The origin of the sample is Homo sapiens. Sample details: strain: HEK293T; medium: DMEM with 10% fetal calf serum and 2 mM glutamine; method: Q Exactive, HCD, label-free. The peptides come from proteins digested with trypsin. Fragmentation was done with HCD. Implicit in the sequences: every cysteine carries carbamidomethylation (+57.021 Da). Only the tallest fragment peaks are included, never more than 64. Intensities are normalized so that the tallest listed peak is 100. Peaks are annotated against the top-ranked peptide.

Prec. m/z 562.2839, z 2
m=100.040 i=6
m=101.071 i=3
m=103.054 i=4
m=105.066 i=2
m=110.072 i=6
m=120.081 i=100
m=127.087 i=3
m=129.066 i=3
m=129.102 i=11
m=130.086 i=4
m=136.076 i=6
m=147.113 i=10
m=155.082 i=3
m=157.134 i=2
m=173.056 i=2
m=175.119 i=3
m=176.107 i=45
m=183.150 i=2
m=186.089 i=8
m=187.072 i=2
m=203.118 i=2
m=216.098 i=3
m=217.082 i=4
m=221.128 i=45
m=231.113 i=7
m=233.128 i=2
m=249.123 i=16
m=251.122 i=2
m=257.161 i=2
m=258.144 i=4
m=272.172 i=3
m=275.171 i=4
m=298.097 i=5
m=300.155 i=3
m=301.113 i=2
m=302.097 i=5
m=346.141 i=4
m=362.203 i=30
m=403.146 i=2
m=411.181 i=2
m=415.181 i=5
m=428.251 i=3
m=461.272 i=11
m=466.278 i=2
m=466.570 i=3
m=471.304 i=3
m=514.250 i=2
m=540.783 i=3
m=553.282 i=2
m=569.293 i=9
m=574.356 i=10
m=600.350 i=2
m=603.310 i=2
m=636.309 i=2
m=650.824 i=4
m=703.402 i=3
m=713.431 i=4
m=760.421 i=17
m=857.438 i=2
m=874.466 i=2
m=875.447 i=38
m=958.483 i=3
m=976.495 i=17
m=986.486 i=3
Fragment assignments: 147.113 is y1+, 275.171 is y2+, 362.203 is y3+, 461.272 is y4+, 574.356 is y5+, 703.402 is y6+, 760.421 is y7+, 875.447 is y8+, 976.495 is y9+, 249.123 is b2+, 129.102 is y1-H2O+, 130.086 is y1-NH3+, 257.161 is y2-H2O+, 258.144 is y2-NH3+, 857.438 is y8-H2O+, 958.483 is y9-H2O+, 231.113 is b2-H2O+, 346.141 is b3-H2O+, 221.128 is a2+, 553.282 is prec-H2O++, 173.056 is int(DG), 187.072 is int(GQ(deam)), 216.098 is int(SQ), 217.082 is int(TD), 300.155 is int(GQ(deam)L), 302.097 is int(DGQ(deam)), 403.146 is int(TDGQ(deam)), 415.181 is int(DGQ(deam)L), 428.251 is int(LVSQ), 101.071 is imm. Q, 120.081 is imm. F
Hits:
#1 FTDGQ(deam)LVSQK | confident
Mods: deamidation on Q5
Elemental formula: C49H78N12O18
Error: -2.2 ppm
Share of listed intensity explained: 71%
Protein: Egl nine homolog 1 (EGLN1, Q9GZT9)
Position in protein: 235-244
Organism: Homo sapiens
Order not shown by the fragments: none